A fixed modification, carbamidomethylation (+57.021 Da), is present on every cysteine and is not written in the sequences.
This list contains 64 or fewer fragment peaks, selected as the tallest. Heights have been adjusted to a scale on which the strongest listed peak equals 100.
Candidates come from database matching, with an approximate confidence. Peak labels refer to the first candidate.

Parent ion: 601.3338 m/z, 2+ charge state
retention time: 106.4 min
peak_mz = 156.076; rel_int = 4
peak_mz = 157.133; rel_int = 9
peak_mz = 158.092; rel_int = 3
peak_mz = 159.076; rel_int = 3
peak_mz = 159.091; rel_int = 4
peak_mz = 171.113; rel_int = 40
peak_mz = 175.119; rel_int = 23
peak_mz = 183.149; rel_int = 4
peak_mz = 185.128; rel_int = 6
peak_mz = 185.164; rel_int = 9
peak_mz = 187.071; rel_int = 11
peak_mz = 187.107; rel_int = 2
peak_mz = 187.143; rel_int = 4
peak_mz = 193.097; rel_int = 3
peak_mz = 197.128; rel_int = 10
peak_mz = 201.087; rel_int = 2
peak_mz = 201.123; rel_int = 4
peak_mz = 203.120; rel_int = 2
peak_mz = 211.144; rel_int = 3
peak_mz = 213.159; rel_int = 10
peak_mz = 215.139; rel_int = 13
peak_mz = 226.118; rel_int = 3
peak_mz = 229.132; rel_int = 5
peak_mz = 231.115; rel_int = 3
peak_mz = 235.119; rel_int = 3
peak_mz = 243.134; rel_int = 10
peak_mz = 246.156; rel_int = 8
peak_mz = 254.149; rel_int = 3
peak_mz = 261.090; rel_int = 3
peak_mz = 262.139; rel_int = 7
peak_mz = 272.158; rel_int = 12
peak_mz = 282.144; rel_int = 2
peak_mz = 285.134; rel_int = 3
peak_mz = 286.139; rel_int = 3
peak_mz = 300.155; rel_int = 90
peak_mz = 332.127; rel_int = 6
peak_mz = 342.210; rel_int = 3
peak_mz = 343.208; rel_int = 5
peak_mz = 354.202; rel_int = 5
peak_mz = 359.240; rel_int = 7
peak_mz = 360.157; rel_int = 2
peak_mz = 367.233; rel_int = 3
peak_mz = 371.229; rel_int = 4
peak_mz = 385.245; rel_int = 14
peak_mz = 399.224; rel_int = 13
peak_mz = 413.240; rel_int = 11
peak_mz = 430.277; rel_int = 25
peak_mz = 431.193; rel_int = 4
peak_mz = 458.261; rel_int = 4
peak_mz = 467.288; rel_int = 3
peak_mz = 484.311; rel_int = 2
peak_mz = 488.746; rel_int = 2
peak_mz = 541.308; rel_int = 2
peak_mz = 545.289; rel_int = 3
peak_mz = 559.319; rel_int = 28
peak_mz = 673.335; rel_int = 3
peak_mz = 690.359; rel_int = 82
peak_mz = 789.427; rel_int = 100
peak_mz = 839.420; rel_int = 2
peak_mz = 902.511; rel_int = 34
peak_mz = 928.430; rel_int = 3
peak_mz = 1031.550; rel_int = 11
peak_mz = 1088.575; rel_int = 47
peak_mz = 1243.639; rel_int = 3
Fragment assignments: 175.119 is y(1) +R, 246.156 is y(2) +A, 359.240 is y(3) +L, 430.277 is y(4) +A, 559.319 is y(5) +E, 690.359 is y(6) +M, 789.427 is y(7) +V, 902.511 is y(8) +I, 1031.550 is y(9) +E, 1088.575 is y(10) +G, 171.113 is b(2) +IG, 300.155 is b(3) +E, 413.240 is b(4) +I, 158.092 is y(1)-NH3, 229.132 is y(2)-NH3, 342.210 is y(3)-NH3, 541.308 is y(5)-H2O, 673.335 is y(6)-NH3, 282.144 is b(3)-H2O, 272.158 is a(3), 385.245 is a(4), 157.133 is internal AL-CO, 159.076 is internal GE-CO, 185.128 is internal AL, 185.164 is internal IV-CO, 187.071 is internal GE, 201.087 is internal EA, 203.120 is internal VM-CO, 213.159 is internal IV, 215.139 is internal EI-CO, 231.115 is internal VM, 243.134 is internal EI, 261.090 is internal ME, 332.127 is internal MEA, 360.157 is internal VME, 399.224 is internal GEIV, 431.193 is internal VMEA
Candidates, best first:
* IGEIVMEALAR: secure
Modified residues: none
Molecular formula: C52H92N14O16S
Calculated monoisotopic mass: 1200.6536 Da
Error: -0.5 ppm
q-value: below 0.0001
Order not fixed by the main ion series: none

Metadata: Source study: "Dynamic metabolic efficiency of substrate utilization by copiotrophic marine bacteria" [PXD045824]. The study covers Alteromonas macleodii and Ruegeria pomeroyi DSS-3. Protein extracts, tryptic digest; trap and C18 Reprosil-Gold nanoLC column, 190 min formic acid/acetonitrile gradient; Orbitrap Fusion, orbitrap MS1 at 240000 resolution, data-dependent ion-trap MS/MS, label-free. Conditions of this sample: strain: DSS-3; material: cells; medium: acetate. Digest: trypsin. Instrument: Orbitrap Fusion.